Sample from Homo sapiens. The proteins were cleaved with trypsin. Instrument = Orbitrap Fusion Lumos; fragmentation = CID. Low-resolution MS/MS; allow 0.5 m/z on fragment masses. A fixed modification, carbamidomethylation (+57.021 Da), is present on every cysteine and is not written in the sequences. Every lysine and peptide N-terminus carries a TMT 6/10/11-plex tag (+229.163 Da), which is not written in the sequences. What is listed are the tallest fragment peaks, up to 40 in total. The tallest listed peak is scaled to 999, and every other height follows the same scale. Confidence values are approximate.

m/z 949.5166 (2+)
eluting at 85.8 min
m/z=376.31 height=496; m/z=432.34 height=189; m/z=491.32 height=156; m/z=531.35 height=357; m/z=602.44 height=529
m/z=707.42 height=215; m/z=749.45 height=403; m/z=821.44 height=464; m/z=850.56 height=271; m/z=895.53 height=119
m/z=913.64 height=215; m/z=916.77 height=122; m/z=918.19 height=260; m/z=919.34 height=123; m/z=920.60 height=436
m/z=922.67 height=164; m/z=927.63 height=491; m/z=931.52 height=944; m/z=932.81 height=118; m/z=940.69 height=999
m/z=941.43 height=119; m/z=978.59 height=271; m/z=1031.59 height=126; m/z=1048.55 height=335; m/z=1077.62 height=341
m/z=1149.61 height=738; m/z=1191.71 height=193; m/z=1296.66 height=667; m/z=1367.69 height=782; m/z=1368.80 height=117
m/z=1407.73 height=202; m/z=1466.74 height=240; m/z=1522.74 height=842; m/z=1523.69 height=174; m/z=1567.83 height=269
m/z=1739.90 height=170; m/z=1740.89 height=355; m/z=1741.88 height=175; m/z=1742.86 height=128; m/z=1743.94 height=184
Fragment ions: 376.31 -> y1 +K, 491.32 -> y2 +D, 707.42 -> y4 +SE, 821.44 -> y5 +N, 920.60 -> y6 +V, 1048.55 -> y7 +Q, 1149.61 -> y8 +T, 1296.66 -> y9 +F, 1367.69 -> y10 +A, 1466.74 -> y11 +V, 1567.83 -> y12 +T, 432.34 -> b2 +TT, 531.35 -> b3 +V, 602.44 -> b4 +A, 749.45 -> b5 +F, 850.56 -> b6 +T, 978.59 -> b7 +Q, 1077.62 -> b8 +V, 1191.71 -> b9 +N, 1407.73 -> b11 +SE, 1522.74 -> b12 +D, 1031.59 -> y7-NH3, 940.69 -> precursor-H2O²⁺, 1368.80 -> y10 M+1, 1523.69 -> b12 M+1
Best match: TTVAFTQVNSEDK [99%]
Monoisotopic mass: 1897.0199 Da
Error: -0.6 ppm
Matched intensity: 73%
Bonds covered: 11 of 12
Source protein: Large ribosomal subunit protein eL8 (RPL7A, P62424)
Location: 200-212
Taxon: Homo sapiens
Neutral mass: 1897.019 Da
Residues whose order the peaks leave open: S10-E11